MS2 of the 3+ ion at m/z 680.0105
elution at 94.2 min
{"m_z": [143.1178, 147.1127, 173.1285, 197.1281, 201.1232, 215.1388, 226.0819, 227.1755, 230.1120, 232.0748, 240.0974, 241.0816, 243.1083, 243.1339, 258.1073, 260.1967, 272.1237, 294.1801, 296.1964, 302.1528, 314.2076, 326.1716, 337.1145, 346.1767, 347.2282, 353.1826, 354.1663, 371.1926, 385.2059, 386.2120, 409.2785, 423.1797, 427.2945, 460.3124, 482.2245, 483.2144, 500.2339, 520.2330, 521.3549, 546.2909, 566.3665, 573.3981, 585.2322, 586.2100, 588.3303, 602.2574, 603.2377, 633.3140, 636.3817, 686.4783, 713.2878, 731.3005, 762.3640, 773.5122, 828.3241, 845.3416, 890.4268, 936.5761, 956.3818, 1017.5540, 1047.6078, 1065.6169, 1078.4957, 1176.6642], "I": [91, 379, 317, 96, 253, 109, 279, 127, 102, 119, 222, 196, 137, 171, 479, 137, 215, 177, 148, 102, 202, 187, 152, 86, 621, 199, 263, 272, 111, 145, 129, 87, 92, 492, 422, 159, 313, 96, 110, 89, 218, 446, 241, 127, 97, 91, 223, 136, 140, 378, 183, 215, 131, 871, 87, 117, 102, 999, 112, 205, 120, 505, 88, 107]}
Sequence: QEIECQNQEYSLLLSIK
Posterior probability: 0.99
Modified residues: none | Molecular formula: C88H144N22O31S | Calculated mass: 2037.0089 Da | Explained intensity: 73% | Cleavages seen: 15 of 16 | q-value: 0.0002 | Organism: Homo sapiens | Neutral mass: 2037.010 Da | Residues the ladder does not order: Q1-E2
Marked peaks: 147.1127 y1, 173.1285 int. SL-CO, 201.1232 int. SL, 215.1388 int. EI-CO, 227.1755 int. LL, 230.1120 a2, 232.0748 int. CQ, 240.0974 b2-H2O, 241.0816 b2-NH3, 243.1083 int. QN, 243.1339 int. EI, 258.1073 b2, 260.1967 y2, 296.1964 int. SLL-H2O, 314.2076 int. SLL, 347.2282 y3, 353.1826 b3-H2O, 354.1663 b3-NH3, 371.1926 b3, 460.3124 y4, 482.2245 b4-H2O, 500.2339 b4, 573.3981 y5, 585.2322 b5-H2O, 588.3303 y10-H2O(2+), 603.2377 b5, 686.4783 y6, 713.2878 b6-H2O, 731.3005 b6, 773.5122 y7, 828.3241 b7-NH3, 845.3416 b7, 936.5761 y8, 956.3818 b8-NH3, 1047.6078 y9-H2O, 1065.6169 y9

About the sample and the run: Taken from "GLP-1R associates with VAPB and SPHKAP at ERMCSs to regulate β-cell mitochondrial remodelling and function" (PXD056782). Origin (species): Rattus norvegicus. Conditions of this sample: material: beta cell line (insulinoma cells); extract: anti-FLAG co-immunoprecipitate, on-bead tryptic digest. The sample was digested using trypsin. These are HCD spectra acquired on Q Exactive.